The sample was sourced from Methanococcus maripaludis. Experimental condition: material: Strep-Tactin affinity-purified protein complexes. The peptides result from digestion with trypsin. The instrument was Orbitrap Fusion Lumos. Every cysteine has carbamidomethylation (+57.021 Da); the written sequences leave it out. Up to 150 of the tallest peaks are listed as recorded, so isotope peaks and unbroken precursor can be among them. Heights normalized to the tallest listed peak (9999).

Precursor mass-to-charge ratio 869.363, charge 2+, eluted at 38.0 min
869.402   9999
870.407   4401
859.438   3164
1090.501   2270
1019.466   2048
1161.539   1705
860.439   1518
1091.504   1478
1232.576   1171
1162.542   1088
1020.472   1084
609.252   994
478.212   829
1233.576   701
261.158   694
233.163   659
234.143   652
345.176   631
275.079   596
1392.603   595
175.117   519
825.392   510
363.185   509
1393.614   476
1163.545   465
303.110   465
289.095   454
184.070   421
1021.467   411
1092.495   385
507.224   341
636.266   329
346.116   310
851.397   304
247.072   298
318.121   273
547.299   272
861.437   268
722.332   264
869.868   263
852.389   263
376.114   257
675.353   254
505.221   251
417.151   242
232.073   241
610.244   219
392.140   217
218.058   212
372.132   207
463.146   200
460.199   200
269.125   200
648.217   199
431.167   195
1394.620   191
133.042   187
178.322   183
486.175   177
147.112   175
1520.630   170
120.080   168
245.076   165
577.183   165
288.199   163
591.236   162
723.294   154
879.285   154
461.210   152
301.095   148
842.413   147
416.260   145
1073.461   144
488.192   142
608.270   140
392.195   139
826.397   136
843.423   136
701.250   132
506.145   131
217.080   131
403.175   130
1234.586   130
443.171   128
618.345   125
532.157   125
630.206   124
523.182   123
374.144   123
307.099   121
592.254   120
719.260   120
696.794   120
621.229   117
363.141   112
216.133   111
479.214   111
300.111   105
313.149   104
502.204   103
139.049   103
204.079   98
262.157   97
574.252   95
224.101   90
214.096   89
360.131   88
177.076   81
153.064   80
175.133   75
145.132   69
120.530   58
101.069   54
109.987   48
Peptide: GCGACAAACPSGAMQLR (very strong)
Modifications: only the fixed ones | Calculated mass: 1736.7215 Da | Share of listed intensity explained: 46% | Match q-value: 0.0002 | Protein match: H(2)/formate:CoB-CoM heterodisulfide,ferredoxin reductase subunit A (hdrA, Q6LWL2) | Species: Methanococcus maripaludis | Observed mass: 1736.711 Da
Peak assignments: 859.438 y8, 1090.501 y10, 1019.466 y9, 1161.539 y11, 860.439 y8 13C, 1091.504 y10 13C, 1232.576 y12, 1162.542 y11 13C, 1020.472 y9 13C, 1233.576 y12 13C, 275.079 b3, 1392.603 y13, 175.117 y1, 1393.614 y13 13C, 1163.545 y11 13C2, 303.110 internal ACA, 289.095 internal CGA, 1021.467 y9 13C2, 346.116 b4, 318.121 a4, 547.299 y4, 861.437 y8 13C2, 675.353 y6, 232.073 internal AC, 218.058 b2, 648.217 b7, 1394.620 y13 13C2, 133.042 C(cam) immonium, 577.183 b6, 288.199 y2, 879.285 b9, 842.413 y8-NH3, 416.260 y3, 1073.461 y10-NH3, 608.270 y12-NH3^2, 843.423 y8-NH3 13C, 701.250 b8-H2O, 506.145 b5, 1234.586 y12 13C2, 630.206 b7-H2O, 374.144 internal ACAA, 719.260 b8, 313.149 internal PSGA, 204.079 internal AC-CO, 360.131 internal GACA, 101.069 Q immonium